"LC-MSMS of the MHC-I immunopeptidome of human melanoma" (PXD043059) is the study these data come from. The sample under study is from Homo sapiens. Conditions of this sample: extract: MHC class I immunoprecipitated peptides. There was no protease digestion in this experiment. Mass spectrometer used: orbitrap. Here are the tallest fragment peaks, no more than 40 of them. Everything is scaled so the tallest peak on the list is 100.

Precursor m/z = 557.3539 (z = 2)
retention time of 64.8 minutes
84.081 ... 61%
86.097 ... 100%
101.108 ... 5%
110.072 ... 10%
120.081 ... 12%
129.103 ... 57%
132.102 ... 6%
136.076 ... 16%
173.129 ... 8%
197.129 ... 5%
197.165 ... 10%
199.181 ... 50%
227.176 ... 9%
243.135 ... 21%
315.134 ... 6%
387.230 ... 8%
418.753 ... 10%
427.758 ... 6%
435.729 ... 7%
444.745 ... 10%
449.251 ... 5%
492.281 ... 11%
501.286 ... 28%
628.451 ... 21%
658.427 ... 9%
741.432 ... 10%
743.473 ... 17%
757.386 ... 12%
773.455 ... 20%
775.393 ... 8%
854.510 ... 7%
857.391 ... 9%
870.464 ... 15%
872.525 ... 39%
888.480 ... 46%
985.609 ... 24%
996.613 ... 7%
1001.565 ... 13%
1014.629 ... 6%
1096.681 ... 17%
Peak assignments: 132.102 [y1 +L]; 628.451 [y5]; 743.473 [y6 +D]; 872.525 [y7 +E]; 985.609 [y8 +L]; 854.510 [b7]; 427.758 [b7^2+]; 418.753 [b7-H2O^2+]; 101.108 [a1]; 84.081 [immonium K-NH3]; 86.097 [immonium L/I]
Match: KLEDLRVKL
Assignment confidence: 0.50
Other candidates: KLEDLLRKV (confidence 0.40)
Observed mass: 1112.693 Da